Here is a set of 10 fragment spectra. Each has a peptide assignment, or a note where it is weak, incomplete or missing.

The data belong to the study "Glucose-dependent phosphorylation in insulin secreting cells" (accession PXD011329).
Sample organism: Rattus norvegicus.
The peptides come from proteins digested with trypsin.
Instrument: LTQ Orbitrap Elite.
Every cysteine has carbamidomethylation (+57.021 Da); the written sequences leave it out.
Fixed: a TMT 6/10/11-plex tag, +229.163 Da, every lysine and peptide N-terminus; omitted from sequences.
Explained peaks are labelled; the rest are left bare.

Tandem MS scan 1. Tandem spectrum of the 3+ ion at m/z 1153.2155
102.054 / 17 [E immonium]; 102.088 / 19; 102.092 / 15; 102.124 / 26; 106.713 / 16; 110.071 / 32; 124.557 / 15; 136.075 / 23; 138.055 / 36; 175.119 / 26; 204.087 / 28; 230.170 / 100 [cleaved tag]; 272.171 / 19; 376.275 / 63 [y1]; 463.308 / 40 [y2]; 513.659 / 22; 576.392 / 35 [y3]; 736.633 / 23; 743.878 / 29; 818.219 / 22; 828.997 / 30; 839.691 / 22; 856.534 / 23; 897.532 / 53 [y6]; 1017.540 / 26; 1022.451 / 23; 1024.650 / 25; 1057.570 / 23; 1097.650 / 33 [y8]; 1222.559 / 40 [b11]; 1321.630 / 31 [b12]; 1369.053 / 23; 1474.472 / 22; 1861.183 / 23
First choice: GNDTDSGTGSTVENS(+79.97)SSDLNLSISSFLSK
Conf.: 25%
Other contenders: GNDTDSGTGSTVENSS(+79.97)SDLNLSISSFLSK 25%; GNDTDSGTGSTVENSSS(+79.97)DLNLSISSFLSK 25%; something unlisted 25%
Observed mass: 3456.625 Da

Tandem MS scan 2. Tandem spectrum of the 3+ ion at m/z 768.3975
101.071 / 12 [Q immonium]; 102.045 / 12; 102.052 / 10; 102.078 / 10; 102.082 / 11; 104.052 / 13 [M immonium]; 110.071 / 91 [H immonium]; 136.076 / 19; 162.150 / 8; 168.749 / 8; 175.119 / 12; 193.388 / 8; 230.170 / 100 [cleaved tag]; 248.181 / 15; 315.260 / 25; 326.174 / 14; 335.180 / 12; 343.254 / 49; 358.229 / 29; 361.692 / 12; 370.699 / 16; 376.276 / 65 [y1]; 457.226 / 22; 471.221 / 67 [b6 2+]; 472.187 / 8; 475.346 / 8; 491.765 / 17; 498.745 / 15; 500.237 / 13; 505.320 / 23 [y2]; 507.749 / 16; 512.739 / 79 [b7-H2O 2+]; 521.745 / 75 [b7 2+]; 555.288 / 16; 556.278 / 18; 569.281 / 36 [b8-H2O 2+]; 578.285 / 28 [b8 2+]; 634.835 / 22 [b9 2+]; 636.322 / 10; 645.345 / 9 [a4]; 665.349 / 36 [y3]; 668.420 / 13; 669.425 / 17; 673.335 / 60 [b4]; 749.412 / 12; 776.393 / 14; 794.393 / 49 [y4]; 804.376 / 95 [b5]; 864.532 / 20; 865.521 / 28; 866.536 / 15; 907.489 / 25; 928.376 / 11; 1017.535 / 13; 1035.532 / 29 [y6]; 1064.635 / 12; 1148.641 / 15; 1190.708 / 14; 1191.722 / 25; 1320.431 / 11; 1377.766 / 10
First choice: EANEMHTLLQLECEK
Conf.: 99%
Chemical formula: C92[13C]8H165N23[15N]2O32S2
Precursor error: +0.2 ppm
Protein's organism: Rattus norvegicus
Observed mass: 2302.171 Da

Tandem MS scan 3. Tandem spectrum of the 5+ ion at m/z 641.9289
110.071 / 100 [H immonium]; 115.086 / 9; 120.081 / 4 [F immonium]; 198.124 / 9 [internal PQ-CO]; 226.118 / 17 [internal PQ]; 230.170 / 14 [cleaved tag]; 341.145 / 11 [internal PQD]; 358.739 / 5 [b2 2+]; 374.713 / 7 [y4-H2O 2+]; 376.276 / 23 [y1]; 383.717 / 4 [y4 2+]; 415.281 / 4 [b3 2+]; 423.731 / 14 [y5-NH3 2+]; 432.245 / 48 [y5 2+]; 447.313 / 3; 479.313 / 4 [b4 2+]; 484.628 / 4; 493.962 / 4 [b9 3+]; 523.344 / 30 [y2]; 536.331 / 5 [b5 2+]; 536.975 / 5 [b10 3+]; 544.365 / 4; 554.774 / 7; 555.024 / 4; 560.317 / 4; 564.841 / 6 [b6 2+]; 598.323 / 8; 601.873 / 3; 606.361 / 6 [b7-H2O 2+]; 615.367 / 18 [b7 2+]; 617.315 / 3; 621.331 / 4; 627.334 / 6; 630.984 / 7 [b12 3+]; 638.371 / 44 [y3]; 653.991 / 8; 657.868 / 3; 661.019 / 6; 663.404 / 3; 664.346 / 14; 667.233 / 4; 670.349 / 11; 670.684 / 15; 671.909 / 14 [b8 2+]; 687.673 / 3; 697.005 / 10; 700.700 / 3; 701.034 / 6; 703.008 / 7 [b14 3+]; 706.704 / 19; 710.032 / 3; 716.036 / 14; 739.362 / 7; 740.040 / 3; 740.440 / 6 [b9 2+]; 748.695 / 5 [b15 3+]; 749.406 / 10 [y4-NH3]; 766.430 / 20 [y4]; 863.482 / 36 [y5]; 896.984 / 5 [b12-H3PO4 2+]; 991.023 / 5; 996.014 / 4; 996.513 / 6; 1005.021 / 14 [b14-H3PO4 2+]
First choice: KEIQNGTLHES(+79.97)DSEHVPQDFK
Conf.: 90%
Other contenders: KEIQNGTLHESDS(+79.97)EHVPQDFK 10%
Chemical formula: C128[13C]12H221N33[15N]3O47P
Precursor error: +0.6 ppm
Protein's organism: Rattus norvegicus
Observed mass: 3204.608 Da

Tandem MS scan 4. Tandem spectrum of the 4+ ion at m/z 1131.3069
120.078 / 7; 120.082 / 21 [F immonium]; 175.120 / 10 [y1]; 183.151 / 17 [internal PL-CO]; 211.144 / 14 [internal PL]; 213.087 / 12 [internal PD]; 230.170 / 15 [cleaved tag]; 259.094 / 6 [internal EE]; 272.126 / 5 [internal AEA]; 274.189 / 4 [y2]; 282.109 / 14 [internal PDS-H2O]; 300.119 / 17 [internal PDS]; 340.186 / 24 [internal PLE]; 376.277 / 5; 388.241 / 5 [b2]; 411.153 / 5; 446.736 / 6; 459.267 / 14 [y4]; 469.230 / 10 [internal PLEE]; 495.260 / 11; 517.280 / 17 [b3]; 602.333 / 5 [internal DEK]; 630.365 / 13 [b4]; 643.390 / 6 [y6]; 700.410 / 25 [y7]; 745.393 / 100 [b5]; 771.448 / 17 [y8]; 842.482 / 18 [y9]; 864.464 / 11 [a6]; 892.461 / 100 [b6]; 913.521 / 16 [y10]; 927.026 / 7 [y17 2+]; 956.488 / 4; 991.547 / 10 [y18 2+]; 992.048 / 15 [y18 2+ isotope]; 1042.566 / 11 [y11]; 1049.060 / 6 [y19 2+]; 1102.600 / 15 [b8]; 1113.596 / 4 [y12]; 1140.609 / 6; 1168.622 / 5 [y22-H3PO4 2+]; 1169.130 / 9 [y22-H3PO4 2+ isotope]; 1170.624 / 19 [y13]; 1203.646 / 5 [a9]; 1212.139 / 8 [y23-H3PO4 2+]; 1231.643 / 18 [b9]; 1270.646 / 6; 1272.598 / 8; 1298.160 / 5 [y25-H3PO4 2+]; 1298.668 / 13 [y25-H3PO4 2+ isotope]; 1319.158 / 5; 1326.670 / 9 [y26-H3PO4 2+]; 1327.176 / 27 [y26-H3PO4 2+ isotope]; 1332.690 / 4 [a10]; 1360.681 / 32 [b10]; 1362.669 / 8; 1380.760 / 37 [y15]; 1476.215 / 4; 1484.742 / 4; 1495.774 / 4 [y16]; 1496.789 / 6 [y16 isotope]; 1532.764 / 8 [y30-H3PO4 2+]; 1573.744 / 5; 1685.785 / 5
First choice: SAELDFPLEEPDSLGGDSGS(+79.97)LDEKDPLGAEAAAGALGQVR
Conf.: 80%
Other contenders: SAELDFPLEEPDSLGGDS(+79.97)GSLDEKDPLGAEAAAGALGQVR 20%
Observed mass: 4521.198 Da

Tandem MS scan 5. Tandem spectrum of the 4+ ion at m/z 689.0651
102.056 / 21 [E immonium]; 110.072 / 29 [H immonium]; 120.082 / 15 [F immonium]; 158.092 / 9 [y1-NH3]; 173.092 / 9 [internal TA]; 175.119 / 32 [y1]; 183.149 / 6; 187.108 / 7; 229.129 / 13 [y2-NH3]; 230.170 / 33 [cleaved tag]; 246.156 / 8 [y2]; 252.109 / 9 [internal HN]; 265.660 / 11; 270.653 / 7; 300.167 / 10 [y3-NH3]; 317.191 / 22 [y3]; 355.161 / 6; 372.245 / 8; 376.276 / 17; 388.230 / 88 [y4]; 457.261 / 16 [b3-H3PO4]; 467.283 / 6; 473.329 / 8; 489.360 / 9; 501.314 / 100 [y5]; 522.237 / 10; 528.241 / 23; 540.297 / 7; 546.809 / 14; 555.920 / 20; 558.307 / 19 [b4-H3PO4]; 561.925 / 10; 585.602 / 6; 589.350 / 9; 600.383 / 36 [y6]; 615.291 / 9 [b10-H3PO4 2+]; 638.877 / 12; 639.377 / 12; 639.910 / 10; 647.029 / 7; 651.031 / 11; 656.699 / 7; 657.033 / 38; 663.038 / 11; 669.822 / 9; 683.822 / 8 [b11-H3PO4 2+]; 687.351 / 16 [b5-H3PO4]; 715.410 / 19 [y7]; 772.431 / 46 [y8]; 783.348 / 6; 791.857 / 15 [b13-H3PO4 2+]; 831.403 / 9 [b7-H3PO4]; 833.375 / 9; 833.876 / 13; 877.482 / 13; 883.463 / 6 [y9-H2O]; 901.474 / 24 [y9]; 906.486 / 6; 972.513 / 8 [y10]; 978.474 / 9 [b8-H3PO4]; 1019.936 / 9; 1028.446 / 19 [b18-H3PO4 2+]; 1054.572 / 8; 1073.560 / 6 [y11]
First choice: S(+79.97)ASTESGFHNHTDTAEGDVLAAAR
Conf.: 35%
Other contenders: SAS(+79.97)TESGFHNHTDTAEGDVLAAAR 25%; SAST(+79.97)ESGFHNHTDTAEGDVLAAAR 20%; SASTES(+79.97)GFHNHTDTAEGDVLAAAR 15%
Protein's organism: Rattus norvegicus
Observed mass: 2752.231 Da

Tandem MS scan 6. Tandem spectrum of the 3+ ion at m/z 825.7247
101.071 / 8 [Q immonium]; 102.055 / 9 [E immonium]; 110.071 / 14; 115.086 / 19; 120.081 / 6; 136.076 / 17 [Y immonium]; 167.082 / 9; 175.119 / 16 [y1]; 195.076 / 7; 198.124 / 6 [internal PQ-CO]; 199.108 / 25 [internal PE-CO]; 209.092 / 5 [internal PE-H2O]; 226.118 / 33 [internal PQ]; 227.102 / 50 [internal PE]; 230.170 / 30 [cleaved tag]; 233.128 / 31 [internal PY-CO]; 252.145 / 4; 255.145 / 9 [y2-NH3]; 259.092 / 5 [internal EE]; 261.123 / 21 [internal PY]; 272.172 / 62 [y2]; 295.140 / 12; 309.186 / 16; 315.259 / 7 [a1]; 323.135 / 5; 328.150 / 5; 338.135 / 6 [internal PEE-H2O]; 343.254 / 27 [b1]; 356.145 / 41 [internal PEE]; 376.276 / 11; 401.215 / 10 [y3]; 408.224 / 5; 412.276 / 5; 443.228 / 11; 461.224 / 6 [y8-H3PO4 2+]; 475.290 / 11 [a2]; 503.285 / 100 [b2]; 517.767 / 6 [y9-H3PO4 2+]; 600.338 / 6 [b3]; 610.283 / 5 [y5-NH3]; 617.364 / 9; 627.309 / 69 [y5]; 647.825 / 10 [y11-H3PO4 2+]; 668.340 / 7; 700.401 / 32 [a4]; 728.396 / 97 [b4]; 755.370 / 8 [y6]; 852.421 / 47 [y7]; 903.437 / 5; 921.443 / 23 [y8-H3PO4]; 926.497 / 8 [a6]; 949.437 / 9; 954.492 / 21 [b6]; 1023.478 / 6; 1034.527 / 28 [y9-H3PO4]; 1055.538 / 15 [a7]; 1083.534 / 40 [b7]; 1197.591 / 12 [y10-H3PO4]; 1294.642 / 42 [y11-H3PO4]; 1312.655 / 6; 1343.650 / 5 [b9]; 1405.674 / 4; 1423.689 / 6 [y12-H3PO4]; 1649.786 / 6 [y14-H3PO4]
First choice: LCPQPEEPYLS(+79.97)PQPEEPR
Conf.: 99%
Chemical formula: C103[13C]4H165N25[15N]O37PS
Precursor error: +5.3 ppm
Protein's organism: Rattus norvegicus
Observed mass: 2474.152 Da

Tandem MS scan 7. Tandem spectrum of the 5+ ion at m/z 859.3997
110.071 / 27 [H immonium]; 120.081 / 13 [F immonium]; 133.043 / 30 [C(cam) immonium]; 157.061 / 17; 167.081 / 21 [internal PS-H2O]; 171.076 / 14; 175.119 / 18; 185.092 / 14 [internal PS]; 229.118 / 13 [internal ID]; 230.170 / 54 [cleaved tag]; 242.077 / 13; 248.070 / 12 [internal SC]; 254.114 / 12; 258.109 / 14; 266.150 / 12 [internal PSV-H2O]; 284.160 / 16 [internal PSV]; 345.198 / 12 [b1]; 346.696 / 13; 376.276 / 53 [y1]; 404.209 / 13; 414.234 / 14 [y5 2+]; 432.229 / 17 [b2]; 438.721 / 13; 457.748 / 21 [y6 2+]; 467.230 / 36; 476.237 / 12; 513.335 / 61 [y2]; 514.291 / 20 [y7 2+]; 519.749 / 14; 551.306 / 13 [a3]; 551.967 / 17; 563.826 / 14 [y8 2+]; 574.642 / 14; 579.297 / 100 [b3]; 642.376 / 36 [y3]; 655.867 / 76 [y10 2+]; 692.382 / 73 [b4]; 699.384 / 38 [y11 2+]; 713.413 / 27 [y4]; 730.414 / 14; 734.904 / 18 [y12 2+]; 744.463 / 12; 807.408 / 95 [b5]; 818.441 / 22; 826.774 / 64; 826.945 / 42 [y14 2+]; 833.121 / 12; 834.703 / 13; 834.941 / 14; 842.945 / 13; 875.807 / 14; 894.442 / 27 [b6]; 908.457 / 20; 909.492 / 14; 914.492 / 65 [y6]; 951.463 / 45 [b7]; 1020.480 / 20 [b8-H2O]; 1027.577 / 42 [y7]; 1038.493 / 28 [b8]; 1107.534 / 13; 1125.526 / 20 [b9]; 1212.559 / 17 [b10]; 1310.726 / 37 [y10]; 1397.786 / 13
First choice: DSFIDSGSSSCTS(+79.97)SSSKTNS(+79.97)PSASPSVLSNAEHK
Conf.: 15%
Other contenders: DSFIDSGSSSCTSS(+79.97)SSKTNS(+79.97)PSASPSVLSNAEHK 15%; DSFIDSGSSSCTSSS(+79.97)SKTNS(+79.97)PSASPSVLSNAEHK 15%; DSFIDSGSSSCTSSSS(+79.97)KTNS(+79.97)PSASPSVLSNAEHK 15%; something unlisted 40%
Observed mass: 4291.962 Da

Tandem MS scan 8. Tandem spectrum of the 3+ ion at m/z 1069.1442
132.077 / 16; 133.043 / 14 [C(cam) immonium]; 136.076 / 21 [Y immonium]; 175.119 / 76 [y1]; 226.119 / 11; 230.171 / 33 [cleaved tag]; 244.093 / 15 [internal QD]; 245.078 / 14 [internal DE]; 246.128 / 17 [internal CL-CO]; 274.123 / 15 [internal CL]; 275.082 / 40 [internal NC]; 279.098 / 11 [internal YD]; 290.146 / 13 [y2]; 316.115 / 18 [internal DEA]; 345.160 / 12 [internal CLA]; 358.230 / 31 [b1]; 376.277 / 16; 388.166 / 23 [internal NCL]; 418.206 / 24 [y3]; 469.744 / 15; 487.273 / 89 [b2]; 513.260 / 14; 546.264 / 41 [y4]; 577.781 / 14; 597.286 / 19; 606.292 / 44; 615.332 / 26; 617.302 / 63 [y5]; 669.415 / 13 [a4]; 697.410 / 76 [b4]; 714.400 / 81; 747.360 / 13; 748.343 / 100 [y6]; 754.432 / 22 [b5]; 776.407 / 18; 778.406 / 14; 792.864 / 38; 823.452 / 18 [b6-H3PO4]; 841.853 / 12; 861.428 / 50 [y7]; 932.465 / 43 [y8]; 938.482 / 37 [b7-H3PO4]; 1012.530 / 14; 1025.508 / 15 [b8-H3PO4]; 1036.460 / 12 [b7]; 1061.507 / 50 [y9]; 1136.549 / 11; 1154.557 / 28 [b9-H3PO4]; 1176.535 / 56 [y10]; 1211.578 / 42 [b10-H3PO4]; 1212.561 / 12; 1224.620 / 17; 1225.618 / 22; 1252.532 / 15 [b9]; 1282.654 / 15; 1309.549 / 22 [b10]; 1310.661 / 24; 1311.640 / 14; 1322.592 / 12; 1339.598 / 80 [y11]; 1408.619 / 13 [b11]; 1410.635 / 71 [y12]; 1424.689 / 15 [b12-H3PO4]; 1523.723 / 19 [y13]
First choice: QEPLGS(+79.97)DSEGVNCLAYDEAIMAQQDR
Conf.: 99%
Chemical formula: C126[13C]4H207N35[15N]O52PS2
Precursor error: +5.1 ppm
Protein's organism: Rattus norvegicus
Observed mass: 3204.411 Da

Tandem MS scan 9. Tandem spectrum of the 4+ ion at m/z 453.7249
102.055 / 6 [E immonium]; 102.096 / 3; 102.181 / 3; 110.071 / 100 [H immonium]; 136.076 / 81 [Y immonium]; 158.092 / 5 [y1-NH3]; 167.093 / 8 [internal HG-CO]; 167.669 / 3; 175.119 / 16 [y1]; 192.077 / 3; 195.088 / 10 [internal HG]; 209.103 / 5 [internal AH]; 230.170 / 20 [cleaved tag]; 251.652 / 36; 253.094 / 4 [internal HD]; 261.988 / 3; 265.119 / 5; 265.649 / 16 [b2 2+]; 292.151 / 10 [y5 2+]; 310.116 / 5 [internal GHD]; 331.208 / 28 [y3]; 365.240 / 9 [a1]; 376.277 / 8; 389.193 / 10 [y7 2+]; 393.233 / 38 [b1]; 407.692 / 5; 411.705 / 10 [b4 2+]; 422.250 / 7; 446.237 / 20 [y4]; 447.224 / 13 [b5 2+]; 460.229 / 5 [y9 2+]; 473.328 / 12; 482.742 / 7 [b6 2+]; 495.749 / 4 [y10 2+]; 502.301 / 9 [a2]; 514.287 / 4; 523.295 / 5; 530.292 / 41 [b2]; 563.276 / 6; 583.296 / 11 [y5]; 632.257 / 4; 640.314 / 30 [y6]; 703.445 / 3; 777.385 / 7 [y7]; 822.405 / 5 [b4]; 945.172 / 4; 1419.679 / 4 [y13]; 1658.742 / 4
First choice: YHYEAAAHGHDGVR
Conf.: 99%
Chemical formula: C77[13C]4H115N24[15N]O23
Precursor error: +0.2 ppm
Protein's organism: Rattus norvegicus
Observed mass: 1810.870 Da

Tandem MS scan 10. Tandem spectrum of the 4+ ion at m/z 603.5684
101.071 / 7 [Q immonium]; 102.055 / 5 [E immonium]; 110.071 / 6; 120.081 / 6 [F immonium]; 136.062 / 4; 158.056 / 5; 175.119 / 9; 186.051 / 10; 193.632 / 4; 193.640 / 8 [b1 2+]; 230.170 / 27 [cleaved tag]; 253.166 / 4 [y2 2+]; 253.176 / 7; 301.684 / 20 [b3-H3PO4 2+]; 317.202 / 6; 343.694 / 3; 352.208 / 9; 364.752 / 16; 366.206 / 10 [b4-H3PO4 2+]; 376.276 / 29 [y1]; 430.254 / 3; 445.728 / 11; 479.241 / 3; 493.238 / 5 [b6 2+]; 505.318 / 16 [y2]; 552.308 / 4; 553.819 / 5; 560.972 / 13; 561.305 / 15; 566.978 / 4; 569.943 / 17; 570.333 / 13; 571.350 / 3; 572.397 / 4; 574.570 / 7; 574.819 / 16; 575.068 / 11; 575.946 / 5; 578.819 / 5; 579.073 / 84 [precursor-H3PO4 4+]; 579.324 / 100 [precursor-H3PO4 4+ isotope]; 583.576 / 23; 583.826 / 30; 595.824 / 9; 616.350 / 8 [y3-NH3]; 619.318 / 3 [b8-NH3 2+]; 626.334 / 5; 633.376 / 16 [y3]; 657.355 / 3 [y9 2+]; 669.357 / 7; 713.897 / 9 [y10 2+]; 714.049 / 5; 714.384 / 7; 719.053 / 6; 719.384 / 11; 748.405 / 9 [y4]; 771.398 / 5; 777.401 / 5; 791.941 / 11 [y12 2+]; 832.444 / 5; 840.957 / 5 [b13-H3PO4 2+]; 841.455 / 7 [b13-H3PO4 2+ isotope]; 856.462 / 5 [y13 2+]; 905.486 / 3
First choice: RFS(+79.97)EGVLRPPSQDQEK
Conf.: 99%
Chemical formula: C96[13C]8H170N27[15N]2O34P
Precursor error: +1.4 ppm
Protein's organism: Rattus norvegicus
Observed mass: 2410.244 Da